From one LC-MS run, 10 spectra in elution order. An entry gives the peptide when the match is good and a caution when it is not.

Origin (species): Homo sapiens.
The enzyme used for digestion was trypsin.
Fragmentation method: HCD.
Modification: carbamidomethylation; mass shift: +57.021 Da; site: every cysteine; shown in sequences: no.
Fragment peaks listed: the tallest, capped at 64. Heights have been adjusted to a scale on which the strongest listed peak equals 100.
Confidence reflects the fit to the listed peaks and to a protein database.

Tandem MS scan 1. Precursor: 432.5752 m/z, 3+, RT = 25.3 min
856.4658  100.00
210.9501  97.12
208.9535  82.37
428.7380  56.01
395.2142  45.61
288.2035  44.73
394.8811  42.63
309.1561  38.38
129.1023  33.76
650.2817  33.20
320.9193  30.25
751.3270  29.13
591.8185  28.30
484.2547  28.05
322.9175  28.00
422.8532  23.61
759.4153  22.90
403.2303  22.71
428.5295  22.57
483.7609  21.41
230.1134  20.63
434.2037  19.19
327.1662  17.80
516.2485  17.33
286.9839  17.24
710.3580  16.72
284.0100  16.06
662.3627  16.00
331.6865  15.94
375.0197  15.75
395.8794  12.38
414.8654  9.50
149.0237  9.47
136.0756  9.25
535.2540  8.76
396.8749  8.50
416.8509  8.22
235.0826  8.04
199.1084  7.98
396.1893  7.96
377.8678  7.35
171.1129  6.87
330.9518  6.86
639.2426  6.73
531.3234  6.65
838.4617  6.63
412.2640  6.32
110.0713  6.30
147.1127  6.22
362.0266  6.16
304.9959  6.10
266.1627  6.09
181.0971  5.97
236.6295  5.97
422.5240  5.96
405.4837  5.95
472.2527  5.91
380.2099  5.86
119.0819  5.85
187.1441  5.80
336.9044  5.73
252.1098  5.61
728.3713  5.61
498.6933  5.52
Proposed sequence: IPTQPPSYHKK (99%)
Annotation:
147.1127: y(1)
412.2640: y(3)
662.3627: y(5)
331.6865: y(5)(2+)
759.4153: y(6)
380.2099: y(6)(2+)
856.4658: y(7)
428.7380: y(7)(2+)
591.8185: y(10)(2+)
394.8811: y(10)(3+)
129.1023: y(1)-H2O
838.4617: y(7)-H2O
483.7609: y(8)-H2O(2+)
484.2547: y(8)-NH3(2+)
309.1561: int PTQ-H2O
327.1662: int PTQ
710.3580: int PPSYHK
110.0713: imm H
136.0756: imm Y
395.2142: y(10)(3+) iso1

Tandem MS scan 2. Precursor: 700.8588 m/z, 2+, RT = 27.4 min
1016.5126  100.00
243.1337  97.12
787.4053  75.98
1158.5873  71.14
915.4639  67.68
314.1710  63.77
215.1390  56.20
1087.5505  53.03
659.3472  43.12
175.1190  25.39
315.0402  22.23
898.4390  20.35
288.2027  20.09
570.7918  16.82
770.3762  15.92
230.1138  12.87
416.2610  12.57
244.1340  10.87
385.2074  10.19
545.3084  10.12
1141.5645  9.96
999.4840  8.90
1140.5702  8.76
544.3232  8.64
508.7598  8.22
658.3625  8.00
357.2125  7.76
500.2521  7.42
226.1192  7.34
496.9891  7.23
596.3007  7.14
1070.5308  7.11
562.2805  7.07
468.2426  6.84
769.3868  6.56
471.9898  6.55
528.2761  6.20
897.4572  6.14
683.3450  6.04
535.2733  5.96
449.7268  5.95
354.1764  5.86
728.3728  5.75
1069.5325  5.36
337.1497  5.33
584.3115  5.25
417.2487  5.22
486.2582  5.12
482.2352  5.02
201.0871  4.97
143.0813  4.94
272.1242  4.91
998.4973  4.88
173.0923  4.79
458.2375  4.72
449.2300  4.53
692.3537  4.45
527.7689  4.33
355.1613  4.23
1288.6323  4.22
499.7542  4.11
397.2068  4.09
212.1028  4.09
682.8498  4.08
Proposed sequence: LEAATQQNQ[+0.9840]QLR (50%); LEAATQQNQQ[+0.9840]LR (25%); LEAATQQN[+0.9840]QQLR (25%)
Annotation for the leading candidate:
175.1190: y(1)
288.2027: y(2)
416.2610: y(3)
545.3084: y(4)
659.3472: y(5)
787.4053: y(6)
915.4639: y(7)
458.2375: y(7)(2+)
1016.5126: y(8)
508.7598: y(8)(2+)
1087.5505: y(9)
1158.5873: y(10)
243.1337: b(2)
314.1710: b(3)
385.2074: b(4)
486.2582: b(5)
528.2761: y(4)-NH3
770.3762: y(6)-NH3
898.4390: y(7)-NH3
449.7268: y(7)-NH3(2+)
998.4973: y(8)-H2O
999.4840: y(8)-NH3
499.7542: y(8)-H2O(2+)
1069.5325: y(9)-H2O
1070.5308: y(9)-NH3
535.2733: y(9)-H2O(2+)
1140.5702: y(10)-H2O
1141.5645: y(10)-NH3
570.7918: y(10)-H2O(2+)
468.2426: b(5)-H2O
596.3007: b(6)-H2O
215.1390: a(2)
357.2125: a(4)
692.3537: precursor-NH3(2+)
143.0813: int AA
173.0923: int AT
201.0871: int EA
212.1028: int TQ-H2O
230.1138: int TQ
272.1242: int EAA

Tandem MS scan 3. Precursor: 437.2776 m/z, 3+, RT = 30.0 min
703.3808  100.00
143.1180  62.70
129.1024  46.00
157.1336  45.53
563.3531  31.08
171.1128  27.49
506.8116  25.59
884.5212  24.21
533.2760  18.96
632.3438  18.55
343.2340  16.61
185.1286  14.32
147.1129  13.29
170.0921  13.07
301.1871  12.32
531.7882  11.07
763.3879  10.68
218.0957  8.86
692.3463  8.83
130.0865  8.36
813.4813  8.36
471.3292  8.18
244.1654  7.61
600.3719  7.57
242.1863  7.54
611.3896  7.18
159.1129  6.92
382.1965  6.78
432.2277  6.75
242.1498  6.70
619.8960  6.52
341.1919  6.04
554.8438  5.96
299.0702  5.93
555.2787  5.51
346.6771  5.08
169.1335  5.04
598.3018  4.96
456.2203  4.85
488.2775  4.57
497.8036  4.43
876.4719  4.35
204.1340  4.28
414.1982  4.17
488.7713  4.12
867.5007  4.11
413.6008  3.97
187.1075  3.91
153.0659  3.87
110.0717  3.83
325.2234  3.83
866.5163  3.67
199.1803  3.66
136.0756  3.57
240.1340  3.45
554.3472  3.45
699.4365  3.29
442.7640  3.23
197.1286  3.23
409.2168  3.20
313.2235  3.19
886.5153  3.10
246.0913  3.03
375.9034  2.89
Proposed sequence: ALLKANVEKPVK (99%)
Annotation:
147.1129: y(1)
343.2340: y(3)
471.3292: y(4)
600.3719: y(5)
699.4365: y(6)
813.4813: y(7)
884.5212: y(8)
442.7640: y(8)(2+)
506.8116: y(9)(2+)
563.3531: y(10)(2+)
375.9034: y(10)(3+)
619.8960: y(11)(2+)
413.6008: y(11)(3+)
185.1286: b(2)
611.3896: b(6)
129.1024: y(1)-H2O
130.0865: y(1)-NH3
325.2234: y(3)-H2O
866.5163: y(8)-H2O
867.5007: y(8)-NH3
497.8036: y(9)-H2O(2+)
554.3472: y(10)-H2O(2+)
554.8438: y(10)-NH3(2+)
157.1336: a(2)
313.2235: int LKA
414.1982: int ANVE

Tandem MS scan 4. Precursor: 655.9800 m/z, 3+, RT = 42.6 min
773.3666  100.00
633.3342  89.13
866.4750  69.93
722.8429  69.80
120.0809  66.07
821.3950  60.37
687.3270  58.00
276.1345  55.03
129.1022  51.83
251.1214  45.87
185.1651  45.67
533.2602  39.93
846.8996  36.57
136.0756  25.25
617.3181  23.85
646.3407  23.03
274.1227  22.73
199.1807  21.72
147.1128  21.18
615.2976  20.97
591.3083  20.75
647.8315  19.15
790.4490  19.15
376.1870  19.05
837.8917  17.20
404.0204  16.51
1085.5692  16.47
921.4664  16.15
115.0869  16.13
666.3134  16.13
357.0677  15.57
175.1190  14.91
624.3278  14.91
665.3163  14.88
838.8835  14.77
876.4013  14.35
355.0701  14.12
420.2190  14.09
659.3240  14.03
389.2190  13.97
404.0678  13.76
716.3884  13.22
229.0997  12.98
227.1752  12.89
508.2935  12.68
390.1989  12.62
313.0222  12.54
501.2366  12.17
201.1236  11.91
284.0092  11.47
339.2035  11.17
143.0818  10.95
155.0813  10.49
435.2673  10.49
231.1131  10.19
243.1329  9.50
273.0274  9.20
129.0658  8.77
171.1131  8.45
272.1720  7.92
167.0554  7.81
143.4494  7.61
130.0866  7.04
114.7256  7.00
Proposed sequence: AAMFTAGSN[+0.9840]FNHVVQNEK (50%); AAMFTAGSNFN[+0.9840]HVVQNEK (40%)
Annotation for the leading candidate:
147.1128: y(1)
390.1989: y(3)
617.3181: y(5)
716.3884: y(6)
615.2976: y(10)(2+)
687.3270: y(12)(2+)
722.8429: y(13)(2+)
773.3666: y(14)(2+)
846.8996: y(15)(2+)
143.0818: b(2)
274.1227: b(3)
129.1022: y(1)-H2O
130.0866: y(1)-NH3
501.2366: y(4)-NH3
251.1214: y(4)-NH3(2+)
837.8917: y(15)-H2O(2+)
115.0869: a(2)
120.0809: imm F

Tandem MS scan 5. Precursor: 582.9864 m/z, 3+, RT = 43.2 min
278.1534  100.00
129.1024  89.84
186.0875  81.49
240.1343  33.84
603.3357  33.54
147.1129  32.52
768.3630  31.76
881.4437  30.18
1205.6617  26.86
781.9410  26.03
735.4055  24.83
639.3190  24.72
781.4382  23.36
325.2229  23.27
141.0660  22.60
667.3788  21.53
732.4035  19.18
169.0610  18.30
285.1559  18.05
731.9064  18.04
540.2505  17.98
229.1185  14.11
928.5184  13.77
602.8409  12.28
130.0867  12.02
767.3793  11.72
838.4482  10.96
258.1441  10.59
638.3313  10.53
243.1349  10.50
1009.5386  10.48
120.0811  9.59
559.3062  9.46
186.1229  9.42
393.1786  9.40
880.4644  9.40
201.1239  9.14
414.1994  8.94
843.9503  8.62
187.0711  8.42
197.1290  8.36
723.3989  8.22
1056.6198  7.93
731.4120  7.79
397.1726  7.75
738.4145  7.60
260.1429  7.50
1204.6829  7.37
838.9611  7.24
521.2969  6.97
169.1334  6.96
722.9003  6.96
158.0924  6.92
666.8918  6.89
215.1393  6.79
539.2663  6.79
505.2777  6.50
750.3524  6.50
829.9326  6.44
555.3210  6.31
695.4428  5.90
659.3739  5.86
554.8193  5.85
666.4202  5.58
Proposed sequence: ANVEKPVKLEVFN[+0.9840]MK (99%)
Annotation:
147.1129: y(1)
278.1534: y(2)
393.1786: y(3)
540.2505: y(4)
639.3190: y(5)
768.3630: y(6)
881.4437: y(7)
1009.5386: y(8)
505.2777: y(8)(2+)
1205.6617: y(10)
603.3357: y(10)(2+)
667.3788: y(11)(2+)
731.9064: y(12)(2+)
781.4382: y(13)(2+)
521.2969: y(13)(3+)
559.3062: y(14)(3+)
186.0875: b(2)
285.1559: b(3)
414.1994: b(4)
738.4145: b(7)
554.8193: b(10)(2+)
735.4055: b(13)(2+)
129.1024: y(1)-H2O
130.0867: y(1)-NH3
260.1429: y(2)-H2O
750.3524: y(6)-H2O
722.9003: y(12)-H2O(2+)
723.3989: y(12)-NH3(2+)
169.0610: b(2)-NH3
397.1726: b(4)-NH3
158.0924: a(2)
169.1334: int PV-CO
197.1290: int PV
201.1239: int VE-CO
215.1393: int LE-CO
229.1185: int VE
240.1343: int EK-H2O
243.1349: int LE
258.1441: int EK
325.2229: int KPV
666.4202: int PVKLEV
120.0811: imm F
555.3210: b(10)(2+) iso1
732.4035: y(12)(2+) iso1
781.9410: y(13)(2+) iso1

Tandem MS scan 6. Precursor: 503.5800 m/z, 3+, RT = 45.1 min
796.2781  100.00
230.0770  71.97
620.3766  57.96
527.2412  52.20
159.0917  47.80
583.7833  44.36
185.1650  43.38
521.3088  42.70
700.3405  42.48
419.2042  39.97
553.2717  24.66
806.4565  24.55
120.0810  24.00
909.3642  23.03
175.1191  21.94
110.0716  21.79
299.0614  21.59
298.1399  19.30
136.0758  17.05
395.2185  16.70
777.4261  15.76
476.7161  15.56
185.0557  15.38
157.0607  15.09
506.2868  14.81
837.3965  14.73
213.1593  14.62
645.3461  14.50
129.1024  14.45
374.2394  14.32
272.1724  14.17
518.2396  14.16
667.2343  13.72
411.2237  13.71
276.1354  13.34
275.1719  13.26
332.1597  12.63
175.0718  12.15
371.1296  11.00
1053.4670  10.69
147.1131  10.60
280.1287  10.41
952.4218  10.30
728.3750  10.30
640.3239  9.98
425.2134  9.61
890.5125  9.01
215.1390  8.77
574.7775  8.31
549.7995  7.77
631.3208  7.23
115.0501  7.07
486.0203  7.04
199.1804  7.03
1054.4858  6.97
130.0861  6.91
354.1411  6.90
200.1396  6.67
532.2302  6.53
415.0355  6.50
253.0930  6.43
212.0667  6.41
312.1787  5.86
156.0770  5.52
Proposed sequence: NN[+0.9840]ILTDHFQYSR (55%); N[+0.9840]NILTDHFQYSR (20%); NNILTDHFQYSR selected as M+1 (15%)
Annotation for the leading candidate:
175.1191: y(1)
425.2134: y(3)
553.2717: y(4)
700.3405: y(5)
837.3965: y(6)
419.2042: y(6)(2+)
952.4218: y(7)
476.7161: y(7)(2+)
1053.4670: y(8)
527.2412: y(8)(2+)
583.7833: y(9)(2+)
640.3239: y(10)(2+)
230.0770: b(2)
518.2396: y(8)-H2O(2+)
574.7775: y(9)-H2O(2+)
631.3208: y(10)-H2O(2+)
212.0667: b(2)-H2O
354.1411: int TDH
110.0716: imm H
120.0810: imm F
136.0758: imm Y

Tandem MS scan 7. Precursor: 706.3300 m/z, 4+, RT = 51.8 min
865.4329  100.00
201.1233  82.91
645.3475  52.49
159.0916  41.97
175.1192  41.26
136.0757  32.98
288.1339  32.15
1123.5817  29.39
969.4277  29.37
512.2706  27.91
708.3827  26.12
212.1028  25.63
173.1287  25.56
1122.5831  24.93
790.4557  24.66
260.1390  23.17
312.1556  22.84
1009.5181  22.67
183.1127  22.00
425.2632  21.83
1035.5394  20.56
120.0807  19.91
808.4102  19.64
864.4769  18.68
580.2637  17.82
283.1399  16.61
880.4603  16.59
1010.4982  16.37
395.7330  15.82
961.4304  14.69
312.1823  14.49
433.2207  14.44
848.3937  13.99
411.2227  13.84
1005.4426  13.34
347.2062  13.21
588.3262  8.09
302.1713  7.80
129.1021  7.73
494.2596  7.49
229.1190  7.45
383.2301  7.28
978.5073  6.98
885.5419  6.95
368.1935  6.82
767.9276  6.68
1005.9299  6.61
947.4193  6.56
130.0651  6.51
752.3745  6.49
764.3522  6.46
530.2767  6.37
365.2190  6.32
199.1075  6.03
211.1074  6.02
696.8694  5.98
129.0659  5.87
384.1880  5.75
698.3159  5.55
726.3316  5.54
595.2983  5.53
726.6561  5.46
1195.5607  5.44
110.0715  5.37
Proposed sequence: EVTVTPN[+0.9840]AAWGGEGSLGCGIGYGYLHR (75%); EVTVTPNAAWGGEGSLGCGIGYGYLHR selected as M+1 (15%)
Annotation for the leading candidate:
175.1192: y(1)
312.1823: y(2)
425.2632: y(3)
588.3262: y(4)
645.3475: y(5)
808.4102: y(6)
865.4329: y(7)
433.2207: y(7)(2+)
978.5073: y(8)
1035.5394: y(9)
1195.5607: y(10)
848.3937: y(16)(2+)
229.1190: b(2)
530.2767: b(5)
961.4304: y(18)-NH3(2+)
211.1074: b(2)-H2O
312.1556: b(3)-H2O
411.2227: b(4)-H2O
512.2706: b(5)-H2O
201.1233: a(2)
302.1713: a(3)
199.1075: int TP
110.0715: imm H
136.0757: imm Y
159.0916: imm W

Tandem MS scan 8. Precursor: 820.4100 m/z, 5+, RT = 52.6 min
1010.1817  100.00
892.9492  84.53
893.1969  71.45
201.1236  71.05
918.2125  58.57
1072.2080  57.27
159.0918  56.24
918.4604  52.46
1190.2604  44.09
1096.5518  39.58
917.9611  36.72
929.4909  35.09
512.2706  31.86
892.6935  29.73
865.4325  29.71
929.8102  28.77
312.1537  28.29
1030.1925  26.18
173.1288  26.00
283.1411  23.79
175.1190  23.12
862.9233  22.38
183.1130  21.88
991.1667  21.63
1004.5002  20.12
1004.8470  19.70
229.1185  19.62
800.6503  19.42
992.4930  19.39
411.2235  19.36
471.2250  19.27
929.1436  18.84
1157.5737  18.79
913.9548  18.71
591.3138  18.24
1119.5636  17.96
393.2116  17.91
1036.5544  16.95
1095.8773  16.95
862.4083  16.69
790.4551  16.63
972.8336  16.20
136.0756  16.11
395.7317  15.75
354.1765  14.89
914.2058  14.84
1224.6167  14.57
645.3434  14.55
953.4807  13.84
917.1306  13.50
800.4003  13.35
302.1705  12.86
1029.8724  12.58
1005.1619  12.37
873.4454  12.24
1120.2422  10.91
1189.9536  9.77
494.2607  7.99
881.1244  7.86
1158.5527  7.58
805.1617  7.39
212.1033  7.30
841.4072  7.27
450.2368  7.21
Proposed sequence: EVTVTPNAAWGGEGSLGCGIGYGYLHRIPTQPPSYHKK (60%); something unlisted (40%)
Annotation:
929.4909: y(25)(3+)
1190.2604: y(33)(3+)
229.1185: b(2)
1005.1619: b(29)(3+)
645.3434: y(5)-NH3
312.1537: b(3)-H2O
411.2235: b(4)-H2O
512.2706: b(5)-H2O
865.4325: b(9)-H2O
201.1236: a(2)
302.1705: a(3)
283.1411: int PNA
354.1765: int PNAA
136.0756: imm Y
159.0918: imm W

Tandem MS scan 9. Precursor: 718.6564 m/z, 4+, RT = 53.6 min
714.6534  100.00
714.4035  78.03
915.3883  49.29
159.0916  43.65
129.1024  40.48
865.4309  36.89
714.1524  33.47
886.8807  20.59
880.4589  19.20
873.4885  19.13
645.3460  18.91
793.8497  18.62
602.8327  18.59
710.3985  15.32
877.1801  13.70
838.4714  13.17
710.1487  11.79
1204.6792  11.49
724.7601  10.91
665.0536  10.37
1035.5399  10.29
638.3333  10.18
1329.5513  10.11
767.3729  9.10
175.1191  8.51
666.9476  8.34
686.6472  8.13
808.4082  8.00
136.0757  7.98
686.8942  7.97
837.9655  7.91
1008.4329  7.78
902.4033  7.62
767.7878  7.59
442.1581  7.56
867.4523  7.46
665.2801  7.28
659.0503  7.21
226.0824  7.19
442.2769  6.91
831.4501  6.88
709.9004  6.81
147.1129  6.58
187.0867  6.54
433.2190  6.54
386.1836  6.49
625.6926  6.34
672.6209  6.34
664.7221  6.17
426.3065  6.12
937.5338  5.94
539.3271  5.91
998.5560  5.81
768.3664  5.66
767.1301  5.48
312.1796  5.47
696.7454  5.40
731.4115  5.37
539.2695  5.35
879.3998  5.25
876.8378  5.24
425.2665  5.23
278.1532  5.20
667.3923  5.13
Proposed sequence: ENDTLKALLKANVEKPVKLEVFNMK (99%)
Annotation:
147.1129: y(1)
278.1532: y(2)
539.2695: y(4)
638.3333: y(5)
767.3729: y(6)
880.4589: y(7)
1204.6792: y(10)
731.4115: y(12)(2+)
837.9655: y(14)(2+)
873.4885: y(15)(2+)
937.5338: y(16)(2+)
767.1301: y(20)(3+)
876.8378: y(23)(3+)
998.5560: b(9)
664.7221: b(18)(3+)
129.1024: y(1)-H2O
226.0824: b(2)-H2O
442.1581: b(4)-H2O
867.4523: b(8)-H2O
714.1524: precursor-H2O(4+)
714.4035: precursor-NH3(4+)
426.3065: int LKAL
665.0536: b(18)(3+) iso1
714.6534: precursor-NH3(4+) iso1
838.4714: y(14)(2+) iso1
877.1801: y(23)(3+) iso1

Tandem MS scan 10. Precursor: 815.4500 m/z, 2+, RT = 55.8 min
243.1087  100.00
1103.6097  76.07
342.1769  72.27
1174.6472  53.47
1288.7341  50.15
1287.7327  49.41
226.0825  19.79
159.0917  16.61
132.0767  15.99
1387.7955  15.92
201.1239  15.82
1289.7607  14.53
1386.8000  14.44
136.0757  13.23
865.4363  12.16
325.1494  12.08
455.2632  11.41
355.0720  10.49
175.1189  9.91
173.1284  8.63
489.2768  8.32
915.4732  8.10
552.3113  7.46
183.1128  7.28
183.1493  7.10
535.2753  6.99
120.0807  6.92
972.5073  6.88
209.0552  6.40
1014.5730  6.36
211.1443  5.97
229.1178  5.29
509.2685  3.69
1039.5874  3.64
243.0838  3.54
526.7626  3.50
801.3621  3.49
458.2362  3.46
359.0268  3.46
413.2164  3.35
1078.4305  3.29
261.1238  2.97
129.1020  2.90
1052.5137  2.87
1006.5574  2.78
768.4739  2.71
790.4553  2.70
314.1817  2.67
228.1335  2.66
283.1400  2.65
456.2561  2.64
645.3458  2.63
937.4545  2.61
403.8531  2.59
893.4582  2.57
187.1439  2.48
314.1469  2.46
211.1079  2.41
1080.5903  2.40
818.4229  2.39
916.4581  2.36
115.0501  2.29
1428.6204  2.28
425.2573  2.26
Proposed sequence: NQVIAPLTEELVFR selected as M+1 (90%)
Annotation:
175.1189: y(1)
1006.5574: y(8)
1103.6097: y(9)
552.3113: y(9)(2+)
1174.6472: y(10)
1287.7327: y(11)
1386.8000: y(12)
243.1087: b(2)
342.1769: b(3)
455.2632: b(4)
226.0825: b(2)-NH3
325.1494: b(3)-NH3
509.2685: b(5)-NH3
314.1817: a(3)
183.1493: int PL-CO
211.1443: int PL
228.1335: int QV
120.0807: imm F
1288.7341: y(11) iso1
1387.7955: y(12) iso1